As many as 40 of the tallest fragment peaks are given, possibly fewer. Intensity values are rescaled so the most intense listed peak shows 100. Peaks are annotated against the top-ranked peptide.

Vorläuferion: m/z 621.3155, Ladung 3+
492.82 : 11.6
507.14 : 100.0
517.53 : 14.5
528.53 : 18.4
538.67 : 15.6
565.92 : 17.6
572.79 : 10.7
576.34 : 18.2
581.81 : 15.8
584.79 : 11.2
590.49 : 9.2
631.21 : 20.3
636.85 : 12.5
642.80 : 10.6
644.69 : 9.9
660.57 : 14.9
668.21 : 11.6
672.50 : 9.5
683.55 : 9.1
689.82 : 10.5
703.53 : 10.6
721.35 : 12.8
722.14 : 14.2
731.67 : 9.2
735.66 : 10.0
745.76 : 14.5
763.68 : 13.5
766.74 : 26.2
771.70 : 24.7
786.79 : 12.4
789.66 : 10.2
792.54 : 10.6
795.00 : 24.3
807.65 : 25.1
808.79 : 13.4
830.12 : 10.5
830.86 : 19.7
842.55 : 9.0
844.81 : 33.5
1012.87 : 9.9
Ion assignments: b(18)++ = 844.81, b(16)++ = 766.74, y(7)+ = 807.65, b(8)+ = 771.70, b(17)++ = 795.00, b(12)++ = 528.53, y(6)+ = 660.57, y(7)+ 13C = 808.79, b(7)+ = 672.50, b(9)+ = 842.55
Call: IADDSGIVAAAAFEEAGVR
ID confidence: 0.90
Could also be: none
Formula: C80H128N22O29; Matched intensity: 30%; Neutral mass: 1860.925 Da; Stretches of unproven order: I1-I7, E14-A16

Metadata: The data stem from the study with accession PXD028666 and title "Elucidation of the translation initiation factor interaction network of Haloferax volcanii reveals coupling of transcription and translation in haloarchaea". The specimen is from Haloferax volcanii. The study maps the protein-protein interaction network of archaeal translation initiation factors and RNA polymerase subunits in Haloferax volcanii. N-terminally His6-tagged baits were overproduced in deletion or wild-type strains, affinity isolated under high salt, and co-isolated proteins identified by LC-MS/MS, with DHFR-overproducing and empty-vector strains as negative controls, in three biological replicates. Conditions of this sample: material: cytoplasmic extract, nickel affinity eluate; extract: His6-tag co-affinity isolation, tryptic digest. The peptides result from digestion with trypsin. The instrument was LTQ Orbitrap Velos, and the fragmentation method was CID. Expect fragment mass errors of up to 0.5 m/z.